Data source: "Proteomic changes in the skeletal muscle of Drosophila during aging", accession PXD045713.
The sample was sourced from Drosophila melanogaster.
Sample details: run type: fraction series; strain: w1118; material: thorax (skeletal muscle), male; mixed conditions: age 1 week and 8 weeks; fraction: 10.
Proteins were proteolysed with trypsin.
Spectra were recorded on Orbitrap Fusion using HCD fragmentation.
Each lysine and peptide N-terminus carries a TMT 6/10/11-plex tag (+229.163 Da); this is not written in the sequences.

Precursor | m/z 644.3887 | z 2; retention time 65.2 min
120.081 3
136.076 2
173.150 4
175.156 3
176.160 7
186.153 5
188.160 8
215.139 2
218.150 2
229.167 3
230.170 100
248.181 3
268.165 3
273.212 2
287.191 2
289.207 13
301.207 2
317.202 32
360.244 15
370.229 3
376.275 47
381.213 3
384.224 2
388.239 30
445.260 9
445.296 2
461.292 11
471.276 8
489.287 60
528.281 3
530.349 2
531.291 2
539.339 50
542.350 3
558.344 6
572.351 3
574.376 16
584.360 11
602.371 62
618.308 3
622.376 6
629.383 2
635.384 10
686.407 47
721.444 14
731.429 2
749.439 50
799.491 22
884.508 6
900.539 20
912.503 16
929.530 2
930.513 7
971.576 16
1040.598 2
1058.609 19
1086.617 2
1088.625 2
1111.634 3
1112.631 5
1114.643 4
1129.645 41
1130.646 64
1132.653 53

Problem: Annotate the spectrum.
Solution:
120.081: F immonium
136.076: Y immonium
215.139: TL internal
230.170: tag ion
289.207: a1
317.202: b1
360.244: a2
370.229: b2-H2O
376.275: y1
388.239: b2
461.292: a3
471.276: b3-H2O
489.287: b3
539.339: y2
574.376: a4
584.360: b4-H2O
602.371: b4
635.384: p-H2O++
686.407: y3
721.444: a5
731.429: b5-H2O
749.439: b5
799.491: y4
884.508: a6
900.539: y5
912.503: b6
971.576: y6

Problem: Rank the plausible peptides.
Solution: SATLFYK - 99%

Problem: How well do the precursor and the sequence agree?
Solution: m/z calculated: 644.3893. Resulting error: -0.9 ppm.

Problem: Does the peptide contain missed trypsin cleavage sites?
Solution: No, none.

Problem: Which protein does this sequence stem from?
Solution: Fatty acid synthase (FASN1, B7Z001), residues 2459 to 2465; the same sequence is also encoded elsewhere (other genes: 1).